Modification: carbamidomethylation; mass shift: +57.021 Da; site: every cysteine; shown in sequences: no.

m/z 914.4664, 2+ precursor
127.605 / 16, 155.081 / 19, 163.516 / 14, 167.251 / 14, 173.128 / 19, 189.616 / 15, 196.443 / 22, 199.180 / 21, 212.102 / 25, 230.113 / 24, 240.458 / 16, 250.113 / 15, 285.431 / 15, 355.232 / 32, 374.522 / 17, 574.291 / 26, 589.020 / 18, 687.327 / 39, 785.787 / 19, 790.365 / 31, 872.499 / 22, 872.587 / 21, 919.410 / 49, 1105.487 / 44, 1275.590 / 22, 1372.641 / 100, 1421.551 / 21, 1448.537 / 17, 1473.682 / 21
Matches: {"ILQTPGLWESENQGQK": "probable, 90%"}
Modified residues: none
Molecular formula: C80H126N22O27
Matched intensity: 56%
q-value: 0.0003
Species: Sparus aurata
Measured neutral mass: 1826.918 Da
Order taken from the database: I1-Q3, G6-L7, S10-E11, N12-K16
Fragment assignments:
127.605 / 16 n/a, 155.081 / 19 internal PG, 163.516 / 14 n/a, 167.251 / 14 n/a, 173.128 / 19 n/a, 189.616 / 15 n/a, 196.443 / 22 n/a, 199.180 / 21 a2+, 212.102 / 25 internal QT-H2O, 230.113 / 24 internal QT, 240.458 / 16 n/a, 250.113 / 15 n/a, 285.431 / 15 n/a, 355.232 / 32 b3+, 374.522 / 17 n/a, 574.291 / 26 y5+, 589.020 / 18 n/a, 687.327 / 39 n/a, 785.787 / 19 n/a, 790.365 / 31 y7+, 872.499 / 22 n/a, 872.587 / 21 n/a, 919.410 / 49 y8+, 1105.487 / 44 y9+, 1275.590 / 22 y11+, 1372.641 / 100 y12+, 1421.551 / 21 n/a, 1448.537 / 17 n/a, 1473.682 / 21 y13+

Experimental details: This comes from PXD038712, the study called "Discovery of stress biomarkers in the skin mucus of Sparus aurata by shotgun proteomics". The sample was sourced from Sparus aurata. Conditions of this sample: material: skin mucus; treatment: hypoxia. The proteins had been digested by trypsin. Acquisition instrument: Q Exactive.